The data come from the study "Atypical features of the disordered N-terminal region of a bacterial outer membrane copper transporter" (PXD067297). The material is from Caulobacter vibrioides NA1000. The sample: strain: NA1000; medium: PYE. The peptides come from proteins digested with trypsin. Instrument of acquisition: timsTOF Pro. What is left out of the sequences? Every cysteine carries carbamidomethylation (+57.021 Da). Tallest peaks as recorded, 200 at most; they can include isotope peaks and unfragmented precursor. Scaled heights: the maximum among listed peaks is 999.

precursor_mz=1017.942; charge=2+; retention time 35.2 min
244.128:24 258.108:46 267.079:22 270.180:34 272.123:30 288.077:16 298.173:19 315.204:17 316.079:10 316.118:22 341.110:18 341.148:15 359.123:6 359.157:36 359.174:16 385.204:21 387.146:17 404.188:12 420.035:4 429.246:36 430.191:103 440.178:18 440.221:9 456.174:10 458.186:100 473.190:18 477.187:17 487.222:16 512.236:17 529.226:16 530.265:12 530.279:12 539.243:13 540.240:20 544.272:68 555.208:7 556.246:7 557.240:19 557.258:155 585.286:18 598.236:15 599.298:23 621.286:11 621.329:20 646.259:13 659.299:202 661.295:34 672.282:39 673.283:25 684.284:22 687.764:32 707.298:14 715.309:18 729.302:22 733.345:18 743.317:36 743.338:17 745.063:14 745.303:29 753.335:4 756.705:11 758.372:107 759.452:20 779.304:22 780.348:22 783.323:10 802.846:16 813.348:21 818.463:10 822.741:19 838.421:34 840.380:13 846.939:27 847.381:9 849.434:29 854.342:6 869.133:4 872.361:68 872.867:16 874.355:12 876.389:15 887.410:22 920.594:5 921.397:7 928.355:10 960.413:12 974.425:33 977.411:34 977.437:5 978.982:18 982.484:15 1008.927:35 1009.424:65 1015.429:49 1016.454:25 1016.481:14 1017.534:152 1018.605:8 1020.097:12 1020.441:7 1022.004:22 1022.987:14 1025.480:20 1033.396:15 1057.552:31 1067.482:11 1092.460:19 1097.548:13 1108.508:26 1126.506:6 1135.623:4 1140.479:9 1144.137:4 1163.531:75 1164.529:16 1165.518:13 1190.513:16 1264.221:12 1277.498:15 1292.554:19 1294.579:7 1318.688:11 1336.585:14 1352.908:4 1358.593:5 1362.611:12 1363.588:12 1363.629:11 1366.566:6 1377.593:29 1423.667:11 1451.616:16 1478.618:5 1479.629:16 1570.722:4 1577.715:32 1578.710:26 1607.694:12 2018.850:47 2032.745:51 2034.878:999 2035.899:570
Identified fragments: 315.204 (y(3)), 429.246 (y(4)), 544.272 (y(5)), 659.299 (y(6)), 758.372 (y(7)), 887.410 (y(8)), 1163.531 (y(10)), 1292.554 (y(11)), 1363.588 (y(12)), 1478.618 (y(13)), 1577.715 (y(14)), 359.123 (b(4)), 458.186 (b(5)), 557.258 (b(6)), 672.282 (b(7)), 743.317 (b(8)), 872.361 (b(9)), 1277.498 (b(12)), 298.173 (y(3)-NH3), 780.348 (y(14)-H2O 2+), 341.110 (b(4)-H2O), 440.178 (b(5)-H2O), 539.243 (b(6)-H2O), 854.342 (b(9)-H2O), 1358.593 (b(13)-H2O), 430.191 (a(5)), 1008.927 (precursor-H2O 2+), 1009.424 (precursor-NH3 2+), 2034.878 (precursor), 272.123 (DGV internal), 473.190 (EEVD internal), 673.283 (b(7) iso1), 1164.529 (y(10) iso1), 1578.710 (y(14) iso1)
Proposed peptide: ADDGVVDAEFEEVDDNKPA
Probability: 99%
Monoisotopic mass: 2033.8702 Da
Bonds covered: 12 of 18
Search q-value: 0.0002
Protein: Chaperone protein DnaK (dnaK, P20442)
Protein positions: 612-630
Taxon: Caulobacter vibrioides
Order not shown by the fragments: A1-G4, F10-E11, K17-A19